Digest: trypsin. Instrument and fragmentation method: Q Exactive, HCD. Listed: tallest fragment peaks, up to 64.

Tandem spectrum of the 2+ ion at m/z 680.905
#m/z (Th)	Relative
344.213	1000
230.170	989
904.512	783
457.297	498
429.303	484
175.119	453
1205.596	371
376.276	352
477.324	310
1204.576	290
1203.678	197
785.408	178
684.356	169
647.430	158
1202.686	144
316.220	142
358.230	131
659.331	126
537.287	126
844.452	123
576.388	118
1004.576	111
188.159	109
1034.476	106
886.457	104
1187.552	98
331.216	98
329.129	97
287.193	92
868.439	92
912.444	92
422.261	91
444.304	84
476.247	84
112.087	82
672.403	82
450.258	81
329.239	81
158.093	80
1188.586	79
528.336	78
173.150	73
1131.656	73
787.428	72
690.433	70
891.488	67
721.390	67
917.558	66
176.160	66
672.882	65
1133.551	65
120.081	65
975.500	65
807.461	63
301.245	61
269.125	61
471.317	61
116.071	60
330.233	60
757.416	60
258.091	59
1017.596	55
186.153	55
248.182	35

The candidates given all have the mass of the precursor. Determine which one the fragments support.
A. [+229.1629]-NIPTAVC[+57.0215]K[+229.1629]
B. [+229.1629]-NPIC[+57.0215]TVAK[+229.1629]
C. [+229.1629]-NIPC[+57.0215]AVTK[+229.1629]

Choose C, [+229.1629]-NIPC[+57.0215]AVTK[+229.1629]. The number of matched b and y ions is 6 for A, 5 for B and 9 for C.

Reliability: 99%
Marked peaks: 230.170 (intact tag), 258.091 (int PC[+57.0215]), 316.220 (a1+), 329.129 (int PC[+57.0215]A), 344.213 (b1+), 376.276 (y1+), 429.303 (a2+), 457.297 (b2+), 477.324 (y2+), 576.388 (y3+), 647.430 (y4+), 807.461 (y5+), 904.512 (y6+), 1017.596 (y7+)
Probably mixed in: [+229.1629]-GYSFTTTAER, 2+, precursor 681.35. Ions: 175.119 (y1+), 450.258 (b2+), 476.247 (y4+), 537.287 (b3+), 684.356 (b4+), 785.408 (b5+), 912.444 (y8+)